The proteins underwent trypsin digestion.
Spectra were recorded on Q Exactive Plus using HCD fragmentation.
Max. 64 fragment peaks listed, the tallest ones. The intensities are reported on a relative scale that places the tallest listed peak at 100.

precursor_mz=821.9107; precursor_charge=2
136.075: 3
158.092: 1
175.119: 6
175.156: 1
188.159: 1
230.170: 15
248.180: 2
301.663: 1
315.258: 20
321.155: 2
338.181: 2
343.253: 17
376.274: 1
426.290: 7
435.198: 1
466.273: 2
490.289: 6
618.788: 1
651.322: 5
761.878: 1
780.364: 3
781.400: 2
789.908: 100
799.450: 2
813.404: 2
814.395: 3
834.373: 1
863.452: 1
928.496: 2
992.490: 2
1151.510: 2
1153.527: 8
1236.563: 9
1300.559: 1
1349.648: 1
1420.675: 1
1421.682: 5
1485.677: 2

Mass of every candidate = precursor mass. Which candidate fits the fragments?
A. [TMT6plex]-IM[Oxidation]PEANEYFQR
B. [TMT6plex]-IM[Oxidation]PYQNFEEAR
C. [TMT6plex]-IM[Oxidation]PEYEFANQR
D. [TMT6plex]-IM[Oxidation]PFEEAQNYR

The answer is [TMT6plex]-IM[Oxidation]PFEEAQNYR, option D.

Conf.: secure
What each peak is: 175.119 = y1 | 338.181 = y2 | 651.322 = y5 | 780.364 = y6 | 1153.527 = y9 | 1300.559 = y10 | 343.253 = b1 | 490.289 = b2 | 863.452 = b5 | 992.490 = b6 | 158.092 = y1-NH3 | 321.155 = y2-NH3 | 435.198 = y3-NH3 | 1236.563 = y10-CH4SO | 426.290 = b2-CH4SO | 799.450 = b5-CH4SO | 928.496 = b6-CH4SO | 315.258 = a1 | 789.908 = p-CH4SO²⁺ | 136.075 = Y immonium | 230.170 = whole tag